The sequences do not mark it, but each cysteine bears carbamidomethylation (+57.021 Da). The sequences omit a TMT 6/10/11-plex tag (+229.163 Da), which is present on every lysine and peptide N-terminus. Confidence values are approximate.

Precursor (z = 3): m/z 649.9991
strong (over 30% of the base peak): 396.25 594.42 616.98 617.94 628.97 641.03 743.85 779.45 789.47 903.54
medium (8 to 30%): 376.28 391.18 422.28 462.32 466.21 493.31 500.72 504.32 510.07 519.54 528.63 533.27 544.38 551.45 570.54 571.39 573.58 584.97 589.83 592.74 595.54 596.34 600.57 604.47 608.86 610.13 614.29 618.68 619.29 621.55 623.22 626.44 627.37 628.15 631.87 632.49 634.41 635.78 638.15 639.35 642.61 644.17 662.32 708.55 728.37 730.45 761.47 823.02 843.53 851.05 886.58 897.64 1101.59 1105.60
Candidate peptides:
1. EVGQSLSQEVEAASER: confident
PTMs: only the fixed ones
Chemical formula: C77[13C]4H135N22[15N]O32
Intensity explained: 25%
Backbone bonds with an ion: 9 of 15
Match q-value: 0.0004
From protein: Alanine--tRNA ligase, mitochondrial (Aars2, Q14CH7)
Observed mass: 1946.975 Da
Order not fixed by the main ion series: E1-S5, Q8-E9, E15-R16
Labelled peaks: 391.18: y3, 462.32: y4, 510.07: y9^2, 533.27: y5, 594.42: b9^2, 610.13: y11^2, 662.32: y6, 708.55: b11^2 or y13-H2O^2, 730.45: b5, 743.85: b12^2, 761.47: y7, 779.45: b13^2, 823.02: b14^2, 843.53: b6, 1105.60: y10

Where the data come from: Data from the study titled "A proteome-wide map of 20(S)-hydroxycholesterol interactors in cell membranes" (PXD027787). The biological source of the sample is Mus musculus. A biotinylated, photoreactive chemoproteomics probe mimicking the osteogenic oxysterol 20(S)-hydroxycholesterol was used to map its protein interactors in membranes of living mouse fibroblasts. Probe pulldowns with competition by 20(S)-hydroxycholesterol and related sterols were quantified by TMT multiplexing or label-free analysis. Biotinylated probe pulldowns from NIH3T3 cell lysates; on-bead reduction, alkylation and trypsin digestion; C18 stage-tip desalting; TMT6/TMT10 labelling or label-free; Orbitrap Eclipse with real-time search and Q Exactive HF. Experimental condition: strain: NIH3T3; material: cell lysate; extract: biotinylated 20(S)-hydroxycholesterol probe pulldown; method: TMT10plex labelling, real-time search. Peptides were generated by digestion with trypsin. The fragmentation method was CID. Fragment tolerance: 0.5 m/z.